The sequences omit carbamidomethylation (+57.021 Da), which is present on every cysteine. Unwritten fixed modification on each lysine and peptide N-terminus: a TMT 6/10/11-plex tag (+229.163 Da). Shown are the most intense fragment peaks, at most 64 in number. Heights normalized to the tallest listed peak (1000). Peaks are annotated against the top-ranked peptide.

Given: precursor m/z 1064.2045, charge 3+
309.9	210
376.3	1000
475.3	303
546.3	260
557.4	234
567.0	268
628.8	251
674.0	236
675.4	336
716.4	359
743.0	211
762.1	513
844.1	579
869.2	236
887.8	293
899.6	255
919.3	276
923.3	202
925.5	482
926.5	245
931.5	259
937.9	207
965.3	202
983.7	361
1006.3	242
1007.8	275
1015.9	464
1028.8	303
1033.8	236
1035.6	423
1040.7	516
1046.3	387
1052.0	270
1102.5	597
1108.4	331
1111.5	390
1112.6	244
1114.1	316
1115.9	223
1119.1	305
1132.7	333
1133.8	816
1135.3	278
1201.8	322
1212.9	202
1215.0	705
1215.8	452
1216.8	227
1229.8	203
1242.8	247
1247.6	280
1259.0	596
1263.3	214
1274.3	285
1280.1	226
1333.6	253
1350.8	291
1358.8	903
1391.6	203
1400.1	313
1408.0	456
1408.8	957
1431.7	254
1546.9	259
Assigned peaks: 376.3 [y1] | 475.3 [y2] | 546.3 [y3] | 675.4 [y4] | 925.5 [y6] | 1111.5 [y7] | 1132.7 [b8] | 567.0 [b8++] | 1247.6 [b9] | 1431.7 [b11] | 1546.9 [b12] | 983.7 [b16++] | 1040.7 [b17++] | 1133.8 [b18++] | 1215.0 [b19++] | 1259.0 [b20++] | 1358.8 [b22++] | 1408.0 [b23++] | 844.1 [b14-H2O++] | 1112.6 [y7 iso1]
Proposed peptide: SPQYLDQADAIDGTFDLWYSEAVK
Chance of being right: 90%
Lower-ranked matches: none
Mods: only the fixed ones
Theoretical neutral mass: 3189.5912 Da
Explained intensity: 41%
Backbone bonds with an ion: 12 of 23
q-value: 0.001
Taxon: Paratrimastix pyriformis

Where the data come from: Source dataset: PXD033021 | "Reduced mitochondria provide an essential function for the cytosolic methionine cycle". Species sampled: Paratrimastix pyriformis. Differential centrifugation fractions (9 pellets plus cytosol); SP3 trypsin digestion; TMT10plex labelling; pooled and high-pH reversed-phase fractionated into 8 fractions; nanoLC on 50 cm EASY-Spray column, Orbitrap Fusion SPS-MS3. Enzyme: trypsin. Spectra from Orbitrap Fusion, fragmentation method CID. Fragments were measured at unit resolution, so match them within 0.5 m/z.